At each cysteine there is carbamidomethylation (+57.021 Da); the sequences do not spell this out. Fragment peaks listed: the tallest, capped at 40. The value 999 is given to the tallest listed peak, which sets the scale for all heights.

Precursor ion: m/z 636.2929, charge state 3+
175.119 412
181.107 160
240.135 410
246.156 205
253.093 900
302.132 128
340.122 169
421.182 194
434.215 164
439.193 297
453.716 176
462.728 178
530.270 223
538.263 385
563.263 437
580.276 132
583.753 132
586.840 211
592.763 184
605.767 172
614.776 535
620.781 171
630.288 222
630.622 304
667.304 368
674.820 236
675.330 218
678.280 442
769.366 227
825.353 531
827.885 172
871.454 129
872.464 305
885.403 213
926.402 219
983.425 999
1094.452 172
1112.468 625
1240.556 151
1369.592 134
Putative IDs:
1. HDSVVEKEGTFDECVR - 99%
PTMs: only the fixed ones
Monoisotopic mass: 1905.8527 Da
Mass error: +2.2 ppm
Intensity explained: 70%
Bonds covered: 14 of 15
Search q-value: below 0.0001
Measured neutral mass: 1905.857 Da
Labelled peaks:
- 175.119: y1+
- 434.215: y3+
- 563.263: y4+
- 678.280: y5+
- 825.353: y6+
- 926.402: y7+
- 983.425: y8+
- 1112.468: y9+
- 1240.556: y10+
- 620.781: y10++
- 1369.592: y11+
- 827.885: y14++
- 885.403: y15++
- 253.093: b2+
- 340.122: b3+
- 439.193: b4+
- 538.263: b5+
- 667.304: b6+
- 462.728: b8++
- 1094.452: y9-H2O+
- 421.182: b4-H2O+
- 453.716: b8-H2O++
- 630.288: precursor-H2O+++
- 630.622: precursor-NH3+++
- 302.132: internal DSV

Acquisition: Sample origin: Frankia alni ACN14a. Digestion of the proteins employed trypsin. Analysis was carried out on Q Exactive.